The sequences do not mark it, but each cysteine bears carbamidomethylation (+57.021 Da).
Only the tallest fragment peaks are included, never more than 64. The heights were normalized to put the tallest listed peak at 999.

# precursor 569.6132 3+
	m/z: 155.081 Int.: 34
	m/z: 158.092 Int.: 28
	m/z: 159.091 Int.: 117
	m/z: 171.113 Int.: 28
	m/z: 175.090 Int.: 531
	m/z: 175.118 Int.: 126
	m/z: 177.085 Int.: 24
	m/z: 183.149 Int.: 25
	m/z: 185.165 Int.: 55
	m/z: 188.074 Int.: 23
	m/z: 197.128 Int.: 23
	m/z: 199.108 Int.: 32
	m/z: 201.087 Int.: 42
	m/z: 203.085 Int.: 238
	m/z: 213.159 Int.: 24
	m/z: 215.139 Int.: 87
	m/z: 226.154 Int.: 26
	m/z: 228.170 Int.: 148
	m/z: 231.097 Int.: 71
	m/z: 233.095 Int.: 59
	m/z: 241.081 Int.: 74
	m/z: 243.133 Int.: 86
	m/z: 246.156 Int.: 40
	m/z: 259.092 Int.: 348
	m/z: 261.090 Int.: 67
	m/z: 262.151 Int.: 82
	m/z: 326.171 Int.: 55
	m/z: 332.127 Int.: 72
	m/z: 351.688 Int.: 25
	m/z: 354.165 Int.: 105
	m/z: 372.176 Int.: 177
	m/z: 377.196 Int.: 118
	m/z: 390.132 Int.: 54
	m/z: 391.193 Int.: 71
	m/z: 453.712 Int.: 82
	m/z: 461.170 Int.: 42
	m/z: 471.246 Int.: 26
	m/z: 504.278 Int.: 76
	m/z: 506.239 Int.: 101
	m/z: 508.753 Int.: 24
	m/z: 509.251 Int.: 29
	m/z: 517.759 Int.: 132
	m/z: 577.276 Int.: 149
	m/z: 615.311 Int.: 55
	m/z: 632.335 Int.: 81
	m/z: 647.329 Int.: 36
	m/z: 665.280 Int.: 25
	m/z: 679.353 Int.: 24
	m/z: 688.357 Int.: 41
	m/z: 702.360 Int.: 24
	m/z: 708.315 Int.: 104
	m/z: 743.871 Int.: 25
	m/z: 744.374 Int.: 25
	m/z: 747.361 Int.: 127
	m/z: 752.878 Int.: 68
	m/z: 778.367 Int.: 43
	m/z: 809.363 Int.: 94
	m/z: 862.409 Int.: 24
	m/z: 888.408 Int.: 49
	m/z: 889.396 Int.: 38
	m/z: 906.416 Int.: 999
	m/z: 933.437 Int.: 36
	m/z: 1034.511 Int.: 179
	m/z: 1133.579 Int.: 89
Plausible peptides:
1. AMEEIVKPTMAEMAR, probability 99%
Monoisotopic mass: 1705.8201 Da | Intensity explained: 83% | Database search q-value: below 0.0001 | Source protein: Phosphoribosylamine--glycine ligase (purD, Q5LTR8) | Protein positions: 244-258 | Measured neutral mass: 1705.818 Da | Order not fixed by the main ion series: A1-M2
Fragment assignments: 158.092 -> y_1-NH3, 171.113 -> internal-PT-CO, 175.090 -> a_2, 175.118 -> y_1, 185.165 -> internal-IV-CO, 199.108 -> internal-PT, 201.087 -> internal-AE, 203.085 -> b_2, 213.159 -> internal-IV, 215.139 -> internal-EI-CO, 226.154 -> internal-KP, 228.170 -> internal-VK, 231.097 -> internal-EE-CO, 233.095 -> internal-TM, 241.081 -> internal-EE-H2O, 243.133 -> internal-EI, 246.156 -> y_2, 259.092 -> internal-EE, 261.090 -> internal-ME, 332.127 -> b_3, 354.165 -> internal-EEI-H2O, 372.176 -> internal-EEI, 377.196 -> y_3, 390.132 -> internal-MEE, 453.712 -> y_8++, 461.170 -> b_4, 471.246 -> internal-EEIV, 506.239 -> y_4, 508.753 -> y_9-H2O++, 509.251 -> y_9-NH3++, 517.759 -> y_9++, 577.276 -> y_5, 679.353 -> y_12-H2O++, 688.357 -> y_12++, 708.315 -> y_6, 743.871 -> y_13-H2O++, 744.374 -> y_13-H2O++ isotope, 752.878 -> y_13++, 809.363 -> y_7, 888.408 -> y_8-H2O, 889.396 -> y_8-NH3, 906.416 -> y_8, 1034.511 -> y_9, 1133.579 -> y_10

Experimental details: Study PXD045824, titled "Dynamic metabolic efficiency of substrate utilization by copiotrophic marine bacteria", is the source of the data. The study's record names Alteromonas macleodii and Ruegeria pomeroyi DSS-3. Proteolytic enzyme: trypsin. For these measurements the instrument was Orbitrap Fusion.